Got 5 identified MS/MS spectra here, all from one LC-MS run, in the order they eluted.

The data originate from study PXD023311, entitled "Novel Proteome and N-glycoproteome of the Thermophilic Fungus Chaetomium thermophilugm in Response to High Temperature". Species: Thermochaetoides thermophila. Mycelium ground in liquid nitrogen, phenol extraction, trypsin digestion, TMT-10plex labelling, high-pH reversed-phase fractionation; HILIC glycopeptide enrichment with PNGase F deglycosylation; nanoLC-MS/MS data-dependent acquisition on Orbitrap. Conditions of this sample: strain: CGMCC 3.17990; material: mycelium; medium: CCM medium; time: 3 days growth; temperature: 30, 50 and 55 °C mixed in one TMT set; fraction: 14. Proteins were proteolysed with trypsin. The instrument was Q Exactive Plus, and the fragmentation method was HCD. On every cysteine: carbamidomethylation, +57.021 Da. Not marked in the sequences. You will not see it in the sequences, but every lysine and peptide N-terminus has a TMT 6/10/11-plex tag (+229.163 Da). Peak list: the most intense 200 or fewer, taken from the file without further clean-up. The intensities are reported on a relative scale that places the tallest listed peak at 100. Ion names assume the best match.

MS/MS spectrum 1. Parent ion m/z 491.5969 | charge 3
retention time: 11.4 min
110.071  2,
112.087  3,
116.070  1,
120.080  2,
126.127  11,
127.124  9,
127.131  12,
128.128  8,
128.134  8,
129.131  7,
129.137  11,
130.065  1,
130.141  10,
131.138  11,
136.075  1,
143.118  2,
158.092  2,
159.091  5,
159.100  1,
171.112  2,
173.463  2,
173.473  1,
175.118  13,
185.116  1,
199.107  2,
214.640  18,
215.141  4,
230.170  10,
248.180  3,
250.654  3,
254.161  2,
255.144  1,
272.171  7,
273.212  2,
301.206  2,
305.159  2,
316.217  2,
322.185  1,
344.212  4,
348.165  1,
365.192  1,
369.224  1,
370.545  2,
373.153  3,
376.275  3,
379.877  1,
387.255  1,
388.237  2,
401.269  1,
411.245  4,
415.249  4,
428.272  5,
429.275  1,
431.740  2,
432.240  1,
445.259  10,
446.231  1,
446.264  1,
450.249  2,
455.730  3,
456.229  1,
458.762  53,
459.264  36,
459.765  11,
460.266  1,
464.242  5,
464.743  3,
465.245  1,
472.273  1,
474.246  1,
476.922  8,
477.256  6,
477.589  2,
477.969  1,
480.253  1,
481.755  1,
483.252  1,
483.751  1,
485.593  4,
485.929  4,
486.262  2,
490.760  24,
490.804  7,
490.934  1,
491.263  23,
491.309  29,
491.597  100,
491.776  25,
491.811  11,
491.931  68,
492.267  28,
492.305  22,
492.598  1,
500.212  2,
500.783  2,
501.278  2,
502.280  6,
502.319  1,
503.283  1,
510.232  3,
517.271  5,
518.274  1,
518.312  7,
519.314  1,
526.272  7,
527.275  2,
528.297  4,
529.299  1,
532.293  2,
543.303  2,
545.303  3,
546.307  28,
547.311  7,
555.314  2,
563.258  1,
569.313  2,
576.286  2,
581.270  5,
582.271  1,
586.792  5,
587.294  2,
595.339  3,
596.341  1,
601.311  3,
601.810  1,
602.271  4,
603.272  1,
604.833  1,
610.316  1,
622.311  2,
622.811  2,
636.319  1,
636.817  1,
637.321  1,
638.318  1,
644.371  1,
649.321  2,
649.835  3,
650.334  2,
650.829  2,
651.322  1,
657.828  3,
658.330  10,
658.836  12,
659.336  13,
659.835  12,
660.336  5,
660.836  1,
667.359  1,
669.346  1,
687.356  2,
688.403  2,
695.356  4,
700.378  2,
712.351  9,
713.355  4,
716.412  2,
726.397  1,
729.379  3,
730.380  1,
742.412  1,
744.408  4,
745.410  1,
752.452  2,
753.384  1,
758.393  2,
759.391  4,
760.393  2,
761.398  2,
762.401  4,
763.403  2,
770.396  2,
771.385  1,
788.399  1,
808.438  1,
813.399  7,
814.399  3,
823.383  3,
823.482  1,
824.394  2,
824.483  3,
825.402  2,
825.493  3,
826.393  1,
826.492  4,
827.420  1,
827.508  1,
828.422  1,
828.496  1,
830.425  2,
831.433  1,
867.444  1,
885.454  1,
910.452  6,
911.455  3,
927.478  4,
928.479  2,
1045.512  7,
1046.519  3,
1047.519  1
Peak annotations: 491.597 -> precursor(3+) | 491.931 -> precursor(3+) isotope | 546.307 -> b4 | 492.267 -> precursor(3+) 2nd isotope | 214.640 -> y3(2+) | 175.118 -> y1 | 127.131 -> reporter ion | 131.138 -> reporter ion | 129.137 -> reporter ion | 126.127 -> reporter ion | 230.170 -> tag ion | 445.259 -> b3 | 130.141 -> reporter ion | 127.124 -> reporter ion | 712.351 -> y5-NH3 | 128.134 -> reporter ion | 128.128 -> reporter ion | 813.399 -> y6-NH3 | 518.312 -> a4 | 129.131 -> reporter ion | 272.171 -> y2 | 526.272 -> y4-NH3 | 1045.512 -> b8 | 547.311 -> b4 isotope | 910.452 -> y7-NH3 | 464.242 -> y7(2+) | 586.792 -> y10(2+) | 159.091 -> immonium W | 428.272 -> y3 | 744.408 -> b6 | 485.929 -> precursor-H2O(3+) isotope | 713.355 -> y5-NH3 isotope | 485.593 -> precursor-H2O(3+) | 411.245 -> y3-NH3 | 927.478 -> y7 | 215.141 -> y3(2+) isotope | 528.297 -> b4-H2O | 455.730 -> y7-NH3(2+) | 1046.519 -> b8 isotope | 464.743 -> y7(2+) isotope | 649.835 -> b10(2+) | 729.379 -> y5 | 112.087 -> immonium R-NH3 | 601.311 -> b9(2+) | 814.399 -> y6-NH3 isotope | 911.455 -> y7-NH3 isotope | 388.237 -> b2 | 158.092 -> y1-NH3 | 254.161 -> y2-H2O | 587.294 -> y10(2+) isotope | 171.112 -> int. TP-CO | 301.206 -> b1 | 928.479 -> y7 isotope | 650.334 -> b10(2+) isotope | 543.303 -> y4 | 830.425 -> y6 | 500.212 -> int. PTWD | 716.412 -> a6 | 527.275 -> y4-NH3 isotope | 486.262 -> precursor-H2O(3+) 2nd isotope | 273.212 -> a1 | 199.107 -> int. TP | 456.229 -> y7-NH3(2+) isotope | 519.314 -> a4 isotope | 365.192 -> y5(2+) | 446.264 -> b3 isotope | 726.397 -> b6-H2O | 255.144 -> y2-NH3 | 745.410 -> b6 isotope | 601.810 -> b9(2+) isotope | 465.245 -> y7(2+) 2nd isotope | 730.380 -> y5 isotope | 1047.519 -> b8 2nd isotope | 831.433 -> y6 isotope | 492.598 -> precursor(3+) 3rd isotope | 429.275 -> y3 isotope | 529.299 -> b4-H2O isotope
Best hit: ASGTPTWDRPR
Est. probability: 0.99
Error: -3.1 ppm
Organism: Chaetomium thermophilum
Precursor neutral mass: 1471.769 Da
Residues whose order the peaks leave open: none

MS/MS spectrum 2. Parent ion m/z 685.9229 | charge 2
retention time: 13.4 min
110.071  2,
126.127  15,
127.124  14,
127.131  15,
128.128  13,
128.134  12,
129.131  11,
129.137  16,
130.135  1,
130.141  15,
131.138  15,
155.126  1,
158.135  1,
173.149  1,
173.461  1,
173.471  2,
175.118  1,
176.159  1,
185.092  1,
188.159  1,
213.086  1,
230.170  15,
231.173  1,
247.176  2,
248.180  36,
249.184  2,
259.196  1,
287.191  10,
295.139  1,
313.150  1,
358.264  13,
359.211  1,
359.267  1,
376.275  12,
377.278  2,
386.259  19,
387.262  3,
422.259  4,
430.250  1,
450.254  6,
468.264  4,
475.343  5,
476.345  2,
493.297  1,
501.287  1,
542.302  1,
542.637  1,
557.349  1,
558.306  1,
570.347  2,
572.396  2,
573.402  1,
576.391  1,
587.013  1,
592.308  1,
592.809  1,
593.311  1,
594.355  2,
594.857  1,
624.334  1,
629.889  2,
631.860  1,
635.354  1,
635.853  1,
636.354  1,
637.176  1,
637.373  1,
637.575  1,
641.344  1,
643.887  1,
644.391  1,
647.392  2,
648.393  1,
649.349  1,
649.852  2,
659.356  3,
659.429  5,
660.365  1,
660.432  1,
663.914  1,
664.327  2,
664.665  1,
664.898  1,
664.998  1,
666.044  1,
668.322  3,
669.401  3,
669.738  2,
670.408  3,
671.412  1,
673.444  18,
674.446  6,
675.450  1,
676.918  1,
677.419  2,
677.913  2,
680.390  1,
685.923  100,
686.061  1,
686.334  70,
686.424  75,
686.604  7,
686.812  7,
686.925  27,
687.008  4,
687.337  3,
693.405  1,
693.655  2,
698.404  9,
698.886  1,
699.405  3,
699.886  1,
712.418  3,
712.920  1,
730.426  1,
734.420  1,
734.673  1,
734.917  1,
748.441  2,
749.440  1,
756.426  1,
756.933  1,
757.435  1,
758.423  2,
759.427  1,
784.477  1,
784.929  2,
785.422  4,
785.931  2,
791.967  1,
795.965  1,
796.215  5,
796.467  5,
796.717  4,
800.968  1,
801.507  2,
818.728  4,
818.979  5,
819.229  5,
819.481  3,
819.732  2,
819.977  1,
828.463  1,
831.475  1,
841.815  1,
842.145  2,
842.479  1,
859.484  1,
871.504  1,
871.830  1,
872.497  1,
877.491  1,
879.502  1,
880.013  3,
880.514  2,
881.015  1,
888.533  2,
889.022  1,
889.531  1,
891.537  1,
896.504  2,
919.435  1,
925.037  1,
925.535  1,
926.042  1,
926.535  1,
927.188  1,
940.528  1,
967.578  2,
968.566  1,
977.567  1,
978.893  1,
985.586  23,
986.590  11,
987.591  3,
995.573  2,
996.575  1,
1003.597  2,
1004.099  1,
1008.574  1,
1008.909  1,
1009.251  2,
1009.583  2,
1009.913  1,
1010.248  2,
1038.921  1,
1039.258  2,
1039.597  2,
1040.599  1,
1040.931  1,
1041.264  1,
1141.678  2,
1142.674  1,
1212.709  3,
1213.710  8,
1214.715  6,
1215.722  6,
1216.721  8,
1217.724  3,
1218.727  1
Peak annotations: 685.923 -> precursor(2+) | 686.424 -> precursor(2+) isotope | 686.925 -> precursor(2+) 2nd isotope | 985.586 -> y7 | 386.259 -> b2 | 673.444 -> y4 | 129.137 -> reporter ion | 230.170 -> tag ion | 131.138 -> reporter ion | 130.141 -> reporter ion | 126.127 -> reporter ion | 127.131 -> reporter ion | 127.124 -> reporter ion | 128.128 -> reporter ion | 358.264 -> a2 | 376.275 -> y1 | 128.134 -> reporter ion | 986.590 -> y7 isotope | 129.131 -> reporter ion | 287.191 -> b1 | 698.404 -> b5 | 674.446 -> y4 isotope | 475.343 -> y2 | 387.262 -> b2 isotope | 670.408 -> a5 | 699.405 -> b5 isotope | 987.591 -> y7 2nd isotope | 888.533 -> y6 | 896.504 -> b7 | 995.573 -> b8 | 377.278 -> y1 isotope | 570.347 -> b4 | 801.507 -> y5 | 476.345 -> y2 isotope | 967.578 -> y7-H2O | 671.412 -> a5 isotope | 676.918 -> precursor-H2O(2+) | 359.267 -> a2 isotope | 871.504 -> y6-NH3 | 313.150 -> int. PSQ | 493.297 -> y7(2+) | 259.196 -> a1 | 996.575 -> b8 isotope | 231.173 -> tag ion isotope | 968.566 -> y7-NH3 | 130.135 -> reporter ion | 576.391 -> y3 | 675.450 -> y4 2nd isotope | 784.477 -> y5-NH3 | 977.567 -> b8-H2O | 295.139 -> int. PSQ-H2O | 680.390 -> b5-H2O | 889.531 -> y6 isotope
Best hit: GVPSQPTVK
Est. probability: 0.99
Error: -1.6 ppm
Organism: Chaetomium thermophilum
Precursor neutral mass: 1369.831 Da
Residues whose order the peaks leave open: none

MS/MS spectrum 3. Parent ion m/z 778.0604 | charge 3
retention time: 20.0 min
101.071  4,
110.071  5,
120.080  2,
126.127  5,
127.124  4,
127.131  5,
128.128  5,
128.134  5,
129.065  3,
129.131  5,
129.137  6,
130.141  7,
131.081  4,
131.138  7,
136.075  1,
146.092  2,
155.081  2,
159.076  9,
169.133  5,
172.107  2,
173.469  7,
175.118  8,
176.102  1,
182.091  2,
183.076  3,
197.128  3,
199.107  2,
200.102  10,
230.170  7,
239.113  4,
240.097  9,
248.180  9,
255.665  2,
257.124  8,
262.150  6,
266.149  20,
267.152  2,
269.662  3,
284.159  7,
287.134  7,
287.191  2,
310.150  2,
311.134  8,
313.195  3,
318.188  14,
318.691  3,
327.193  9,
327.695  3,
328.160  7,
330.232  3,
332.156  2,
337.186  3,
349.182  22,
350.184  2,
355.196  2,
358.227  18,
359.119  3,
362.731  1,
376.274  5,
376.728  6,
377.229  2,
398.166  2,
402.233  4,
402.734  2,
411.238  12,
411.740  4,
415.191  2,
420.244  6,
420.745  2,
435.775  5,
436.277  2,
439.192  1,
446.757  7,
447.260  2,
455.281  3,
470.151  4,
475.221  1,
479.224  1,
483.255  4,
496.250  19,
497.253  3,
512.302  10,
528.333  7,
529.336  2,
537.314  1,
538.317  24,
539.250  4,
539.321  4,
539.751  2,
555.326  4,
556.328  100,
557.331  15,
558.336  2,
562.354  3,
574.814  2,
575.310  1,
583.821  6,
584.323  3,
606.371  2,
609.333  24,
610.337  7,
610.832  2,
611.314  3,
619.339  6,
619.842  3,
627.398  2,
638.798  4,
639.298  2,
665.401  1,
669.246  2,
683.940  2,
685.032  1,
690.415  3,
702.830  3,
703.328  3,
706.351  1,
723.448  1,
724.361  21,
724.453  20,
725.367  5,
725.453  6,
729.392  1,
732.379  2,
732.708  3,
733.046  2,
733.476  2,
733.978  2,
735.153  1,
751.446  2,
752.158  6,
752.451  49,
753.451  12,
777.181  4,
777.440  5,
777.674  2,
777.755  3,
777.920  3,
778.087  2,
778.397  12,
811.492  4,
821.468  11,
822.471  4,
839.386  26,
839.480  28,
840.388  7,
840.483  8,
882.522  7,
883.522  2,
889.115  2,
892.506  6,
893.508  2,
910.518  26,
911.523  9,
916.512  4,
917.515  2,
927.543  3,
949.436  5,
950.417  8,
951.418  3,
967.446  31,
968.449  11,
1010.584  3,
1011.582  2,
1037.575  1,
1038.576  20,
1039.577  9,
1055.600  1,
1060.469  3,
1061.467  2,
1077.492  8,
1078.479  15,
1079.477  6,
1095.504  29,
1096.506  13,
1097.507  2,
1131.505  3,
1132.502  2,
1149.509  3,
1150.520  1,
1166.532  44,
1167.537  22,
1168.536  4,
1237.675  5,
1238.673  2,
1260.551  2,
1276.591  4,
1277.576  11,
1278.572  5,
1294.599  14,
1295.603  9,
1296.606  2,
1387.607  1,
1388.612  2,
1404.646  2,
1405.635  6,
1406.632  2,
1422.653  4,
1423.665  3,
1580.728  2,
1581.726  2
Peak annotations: 556.328 -> b4 | 752.451 -> b6 | 1166.532 -> y10 | 967.446 -> y8 | 1095.504 -> y9 | 839.480 -> b7 | 839.386 -> y7 | 910.518 -> b8 | 538.317 -> b4-H2O | 609.333 -> y5 | 349.182 -> y3 | 1167.537 -> y10 isotope | 724.361 -> y6 | 724.453 -> a6 | 266.149 -> int. PVS-H2O | 1038.576 -> b9 | 496.250 -> y4 | 358.227 -> b2 | 1078.479 -> y9-NH3 | 557.331 -> b4 isotope | 1294.599 -> y11 | 1096.506 -> y9 isotope | 753.451 -> b6 isotope | 821.468 -> b7-H2O | 1277.576 -> y11-NH3 | 968.449 -> y8 isotope | 200.102 -> int. AQ | 911.523 -> b8 isotope | 159.076 -> int. SA | 1295.603 -> y11 isotope | 1039.577 -> b9 isotope | 950.417 -> y8-NH3 | 175.118 -> y1 | 840.483 -> b7 isotope | 1077.492 -> y9-H2O | 257.124 -> int. QQ | 230.170 -> tag ion | 840.388 -> y7 isotope | 528.333 -> a4 | 328.160 -> int. AQQ | 131.138 -> reporter ion | 287.134 -> int. SAQ | 610.337 -> y5 isotope | 284.159 -> int. PVS | 882.522 -> a8 | 130.141 -> reporter ion | 262.150 -> y2 | 129.137 -> reporter ion | 1079.477 -> y9-NH3 isotope | 892.506 -> b8-H2O | 725.453 -> a6 isotope | 1405.635 -> y12-NH3 | 1237.675 -> b11 | 128.134 -> reporter ion | 725.367 -> y6 isotope | 128.128 -> reporter ion | 169.133 -> int. PV-CO | 127.131 -> reporter ion | 129.131 -> reporter ion | 126.127 -> reporter ion | 949.436 -> y8-H2O | 1278.572 -> y11-NH3 isotope | 127.124 -> reporter ion | 1422.653 -> y12 | 1168.536 -> y10 2nd isotope | 539.321 -> b4-H2O isotope | 483.255 -> int. PVSAQ | 1276.591 -> y11-H2O | 101.071 -> immonium Q | 638.798 -> y11-H2O(2+) | 539.250 -> y9-H2O(2+) | 822.471 -> b7-H2O isotope | 131.081 -> int. SA-CO | 197.128 -> int. PV | 330.232 -> a2 | 1010.584 -> a9 | 611.314 -> int. PVSAQQ | 951.418 -> y8-NH3 isotope | 359.119 -> int. QDD | 497.253 -> y4 isotope | 1423.665 -> y12 isotope | 1149.509 -> y10-NH3 | 455.281 -> b3 | 702.830 -> y12-H2O(2+) | 703.328 -> y12-H2O(2+) isotope | 1238.673 -> b11 isotope | 1580.728 -> y14 | 558.336 -> b4 2nd isotope | 1406.632 -> y12-NH3 isotope | 415.191 -> int. SAQQ | 639.298 -> y11-H2O(2+) isotope | 355.196 -> int. PVSA | 539.751 -> y9-H2O(2+) isotope | 350.184 -> y3 isotope | 1097.507 -> y9 2nd isotope | 199.107 -> int. PT | 1581.726 -> y14 isotope | 893.508 -> b8-H2O isotope | 883.522 -> a8 isotope | 287.191 -> b1 | 1296.606 -> y11 2nd isotope | 332.156 -> y3-NH3 | 267.152 -> int. PVS-H2O isotope | 172.107 -> int. AQ-CO | 1011.582 -> a9 isotope | 120.080 -> immonium F | 1404.646 -> y12-H2O | 529.336 -> a4 isotope | 706.351 -> y6-H2O | 1150.520 -> y10-NH3 isotope | 475.221 -> y8-H2O(2+) | 479.224 -> y4-NH3
Best hit: GAPTPVSAQQAQQDDLFSSR
Est. probability: 0.99
Error: -2.8 ppm
Organism: Chaetomium thermophilum
Precursor neutral mass: 2331.159 Da
Residues whose order the peaks leave open: P5-V6

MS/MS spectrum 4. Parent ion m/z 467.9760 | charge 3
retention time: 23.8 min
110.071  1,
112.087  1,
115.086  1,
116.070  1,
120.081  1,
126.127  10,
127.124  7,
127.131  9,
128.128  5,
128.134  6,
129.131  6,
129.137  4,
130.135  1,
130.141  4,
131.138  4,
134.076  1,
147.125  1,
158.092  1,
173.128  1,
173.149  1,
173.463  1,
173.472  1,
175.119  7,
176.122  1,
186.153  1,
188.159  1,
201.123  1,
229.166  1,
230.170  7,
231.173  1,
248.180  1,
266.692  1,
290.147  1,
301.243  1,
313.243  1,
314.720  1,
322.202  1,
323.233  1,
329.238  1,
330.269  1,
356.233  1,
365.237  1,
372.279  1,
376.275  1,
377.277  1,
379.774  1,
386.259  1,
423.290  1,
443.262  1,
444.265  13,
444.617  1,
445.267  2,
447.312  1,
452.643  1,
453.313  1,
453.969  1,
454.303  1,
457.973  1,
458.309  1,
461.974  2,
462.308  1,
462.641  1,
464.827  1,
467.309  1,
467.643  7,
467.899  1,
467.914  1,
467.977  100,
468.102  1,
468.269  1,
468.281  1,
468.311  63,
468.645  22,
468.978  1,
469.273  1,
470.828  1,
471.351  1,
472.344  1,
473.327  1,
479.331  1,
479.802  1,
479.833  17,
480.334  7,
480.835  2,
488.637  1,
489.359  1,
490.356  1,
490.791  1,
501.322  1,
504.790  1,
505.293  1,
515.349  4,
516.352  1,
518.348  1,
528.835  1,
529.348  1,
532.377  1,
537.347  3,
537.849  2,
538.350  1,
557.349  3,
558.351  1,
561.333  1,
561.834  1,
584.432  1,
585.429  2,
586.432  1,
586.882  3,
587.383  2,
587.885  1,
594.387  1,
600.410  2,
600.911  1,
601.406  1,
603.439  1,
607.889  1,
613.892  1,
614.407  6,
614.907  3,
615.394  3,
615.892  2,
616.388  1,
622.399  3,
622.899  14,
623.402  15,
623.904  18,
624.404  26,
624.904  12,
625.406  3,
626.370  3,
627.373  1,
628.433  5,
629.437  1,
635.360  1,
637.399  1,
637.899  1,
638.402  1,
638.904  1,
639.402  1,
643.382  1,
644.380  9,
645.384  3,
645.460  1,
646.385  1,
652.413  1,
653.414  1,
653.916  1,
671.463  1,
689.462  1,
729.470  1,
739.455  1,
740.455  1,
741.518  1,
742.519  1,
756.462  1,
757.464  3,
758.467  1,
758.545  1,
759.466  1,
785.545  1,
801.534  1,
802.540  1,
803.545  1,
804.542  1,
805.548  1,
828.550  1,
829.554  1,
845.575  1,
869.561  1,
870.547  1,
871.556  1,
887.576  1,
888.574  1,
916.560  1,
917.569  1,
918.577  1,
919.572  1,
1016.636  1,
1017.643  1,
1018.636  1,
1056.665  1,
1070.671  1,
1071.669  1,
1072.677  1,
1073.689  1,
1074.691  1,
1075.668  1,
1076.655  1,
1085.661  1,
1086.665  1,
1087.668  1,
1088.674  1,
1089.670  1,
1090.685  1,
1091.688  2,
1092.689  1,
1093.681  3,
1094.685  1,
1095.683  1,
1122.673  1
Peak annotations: 467.977 -> precursor(3+) | 479.833 -> y6(2+) | 444.265 -> b2 | 126.127 -> reporter ion | 127.131 -> reporter ion | 644.380 -> b4 | 480.334 -> y6(2+) isotope | 230.170 -> tag ion | 175.119 -> y1 | 127.124 -> reporter ion | 128.134 -> reporter ion | 614.407 -> b7(2+) | 129.131 -> reporter ion | 628.433 -> y3-NH3 | 128.128 -> reporter ion | 515.349 -> y2-NH3 | 129.137 -> reporter ion | 130.141 -> reporter ion | 131.138 -> reporter ion | 557.349 -> b3 | 757.464 -> b5 | 614.907 -> b7(2+) isotope | 537.347 -> y7(2+) | 626.370 -> b4-H2O | 645.384 -> b4 isotope | 445.267 -> b2 isotope | 480.835 -> y6(2+) 2nd isotope | 537.849 -> y7(2+) isotope | 461.974 -> precursor-H2O(3+) | 329.238 -> b1 | 1073.689 -> y7 | 462.308 -> precursor-H2O(3+) isotope | 870.547 -> b6 | 616.388 -> a4 | 629.437 -> y3-NH3 isotope | 758.467 -> b5 isotope | 471.351 -> int. LK | 739.455 -> b5-H2O | 301.243 -> a1 | 423.290 -> y5(2+) | 828.550 -> y5-NH3 | 516.352 -> y2-NH3 isotope | 741.518 -> y4-NH3 | 845.575 -> y5 | 558.351 -> b3 isotope | 112.087 -> immonium R-NH3 | 1074.691 -> y7 isotope | 729.470 -> a5 | 645.460 -> y3 | 130.135 -> reporter ion | 158.092 -> y1-NH3 | 627.373 -> b4-H2O isotope | 231.173 -> tag ion isotope | 528.835 -> y7-NH3(2+) | 871.556 -> b6 isotope | 323.233 -> y3(2+) | 470.828 -> y6-H2O(2+) | 538.350 -> y7(2+) 2nd isotope | 201.123 -> int. LS | 379.774 -> y4(2+) | 584.432 -> int. ILK | 1056.665 -> y7-NH3 | 646.385 -> b4 2nd isotope | 758.545 -> y4 | 462.641 -> precursor-H2O(3+) 2nd isotope | 176.122 -> y1 isotope | 532.377 -> y2 | 173.128 -> int. LS-CO | 314.720 -> y3-NH3(2+) | 742.519 -> y4-NH3 isotope | 740.455 -> b5-H2O isotope | 759.466 -> b5 2nd isotope | 529.348 -> a3 | 829.554 -> y5-NH3 isotope | 671.463 -> int. SILK | 266.692 -> y2(2+)
Best hit: VDLSILKR
Est. probability: 0.99
Error: -4.2 ppm
Organism: Chaetomium thermophilum
Precursor neutral mass: 1400.906 Da
Residues whose order the peaks leave open: none

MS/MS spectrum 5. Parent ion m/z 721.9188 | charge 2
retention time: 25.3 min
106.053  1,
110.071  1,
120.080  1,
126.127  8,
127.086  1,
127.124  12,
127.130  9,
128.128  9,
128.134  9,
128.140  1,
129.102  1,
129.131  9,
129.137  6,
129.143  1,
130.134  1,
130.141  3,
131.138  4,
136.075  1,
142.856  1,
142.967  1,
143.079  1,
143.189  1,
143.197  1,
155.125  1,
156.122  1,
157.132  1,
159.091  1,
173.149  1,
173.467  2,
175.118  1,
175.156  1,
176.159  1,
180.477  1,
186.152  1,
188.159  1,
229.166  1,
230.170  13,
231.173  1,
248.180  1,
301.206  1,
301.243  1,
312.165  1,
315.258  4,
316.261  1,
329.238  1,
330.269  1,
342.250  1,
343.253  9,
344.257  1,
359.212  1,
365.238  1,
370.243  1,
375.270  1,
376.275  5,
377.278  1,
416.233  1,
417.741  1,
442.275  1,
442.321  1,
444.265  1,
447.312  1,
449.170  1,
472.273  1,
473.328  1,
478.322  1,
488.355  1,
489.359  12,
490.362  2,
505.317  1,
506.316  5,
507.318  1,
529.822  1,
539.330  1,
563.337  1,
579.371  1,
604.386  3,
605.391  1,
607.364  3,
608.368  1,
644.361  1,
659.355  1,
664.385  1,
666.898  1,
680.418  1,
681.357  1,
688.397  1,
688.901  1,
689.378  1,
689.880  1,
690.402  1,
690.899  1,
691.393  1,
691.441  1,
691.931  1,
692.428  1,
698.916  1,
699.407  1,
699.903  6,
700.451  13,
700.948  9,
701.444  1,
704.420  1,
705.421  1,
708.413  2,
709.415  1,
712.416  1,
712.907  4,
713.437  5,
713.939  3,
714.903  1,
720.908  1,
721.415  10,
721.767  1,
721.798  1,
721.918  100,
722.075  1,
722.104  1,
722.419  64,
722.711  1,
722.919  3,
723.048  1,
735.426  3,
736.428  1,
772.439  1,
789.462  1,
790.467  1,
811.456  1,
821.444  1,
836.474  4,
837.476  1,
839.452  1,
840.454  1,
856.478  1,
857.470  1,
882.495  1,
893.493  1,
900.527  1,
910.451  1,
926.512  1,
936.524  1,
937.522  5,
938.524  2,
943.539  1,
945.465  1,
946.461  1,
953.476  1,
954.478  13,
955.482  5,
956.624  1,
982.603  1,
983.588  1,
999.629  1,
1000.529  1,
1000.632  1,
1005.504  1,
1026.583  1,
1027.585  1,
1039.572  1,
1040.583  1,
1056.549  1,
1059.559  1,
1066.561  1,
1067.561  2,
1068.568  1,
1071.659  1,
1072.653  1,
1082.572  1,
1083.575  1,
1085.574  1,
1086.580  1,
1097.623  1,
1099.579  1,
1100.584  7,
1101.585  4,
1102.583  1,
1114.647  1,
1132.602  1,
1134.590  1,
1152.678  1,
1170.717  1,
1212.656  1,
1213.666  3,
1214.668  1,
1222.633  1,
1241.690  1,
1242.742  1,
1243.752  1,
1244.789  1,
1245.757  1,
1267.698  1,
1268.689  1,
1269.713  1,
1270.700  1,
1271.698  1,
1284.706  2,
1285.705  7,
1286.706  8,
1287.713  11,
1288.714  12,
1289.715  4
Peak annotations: 721.918 -> precursor(2+) | 722.419 -> precursor(2+) isotope | 230.170 -> tag ion | 954.478 -> b6 | 489.359 -> y2 | 127.124 -> reporter ion | 343.253 -> b1 | 127.130 -> reporter ion | 128.128 -> reporter ion | 128.134 -> reporter ion | 129.131 -> reporter ion | 126.127 -> reporter ion | 1100.584 -> y7 | 129.137 -> reporter ion | 376.275 -> y1 | 937.522 -> y6 | 506.316 -> b2 | 955.482 -> b6 isotope | 315.258 -> a1 | 131.138 -> reporter ion | 1101.585 -> y7 isotope | 712.907 -> precursor-H2O(2+) | 836.474 -> y5 | 130.141 -> reporter ion | 722.919 -> precursor(2+) 2nd isotope | 607.364 -> b3 | 735.426 -> y4 | 604.386 -> y3 | 1067.561 -> b7 | 708.413 -> b4 | 490.362 -> y2 isotope | 938.524 -> y6 isotope | 839.452 -> b5 | 478.322 -> a2 | 507.318 -> b2 isotope | 837.476 -> y5 isotope | 1068.568 -> b7 isotope | 344.257 -> b1 isotope | 608.368 -> b3 isotope | 136.075 -> immonium Y | 231.173 -> tag ion isotope | 690.402 -> b4-H2O | 709.415 -> b4 isotope | 579.371 -> a3 | 605.391 -> y3 isotope | 377.278 -> y1 isotope | 316.261 -> a1 isotope | 821.444 -> b5-H2O | 130.134 -> reporter ion | 736.428 -> y4 isotope | 1082.572 -> y7-H2O | 680.418 -> a4 | 840.454 -> b5 isotope | 811.456 -> a5 | 1039.572 -> a7 | 1083.575 -> y7-H2O isotope | 1040.583 -> a7 isotope | 449.170 -> int. TTMD | 1102.583 -> y7 2nd isotope | 359.212 -> y4-H2O(2+) | 128.140 -> reporter ion | 129.143 -> reporter ion
Best hit: LYTTMDLK
Est. probability: 0.99
Error: -1.8 ppm
Organism: Chaetomium thermophilum
Precursor neutral mass: 1441.823 Da
Residues whose order the peaks leave open: none